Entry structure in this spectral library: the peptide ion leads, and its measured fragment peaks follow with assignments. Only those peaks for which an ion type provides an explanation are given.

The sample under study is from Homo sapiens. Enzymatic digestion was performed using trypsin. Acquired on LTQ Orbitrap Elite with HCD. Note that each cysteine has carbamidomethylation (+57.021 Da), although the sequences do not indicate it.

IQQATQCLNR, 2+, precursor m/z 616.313
- 101.071 | 82 imm. Q
- 172.110 | 26 internal QA-CO
- 175.119 | 77 y1
- 200.103 | 28 internal QA
- 214.155 | 57 a2
- 225.123 | 98 b2-NH3
- 242.150 | 373 b2
- 257.124 | 65 internal QQ
- 283.139 | 30 internal QAT-H2O
- 289.161 | 63 y2
- 301.151 | 21 internal QAT
- 328.161 | 25 internal QQA
- 353.182 | 14 b3-NH3
- 370.209 | 102 b3
- 402.246 | 64 y3
- 429.208 | 18 internal QQAT
- 441.246 | 22 b4
- 486.736 | 81 y8-H2O²⁺
- 545.251 | 17 y4-NH3
- 550.767 | 226 y9-H2O²⁺
- 562.276 | 159 y4
- 673.307 | 44 y5-NH3
- 690.334 | 173 y5
- 774.356 | 28 y6-NH3
- 791.382 | 391 y6
- 844.407 | 21 y7-H2O
- 845.395 | 26 y7-NH3
- 862.419 | 557 y7
- 972.468 | 49 y8-H2O
- 973.452 | 130 y8-NH3
- 990.478 | 999 y8
- 1101.509 | 174 y9-NH3
- 1118.545 | 76 y9
Chance of being right: 99%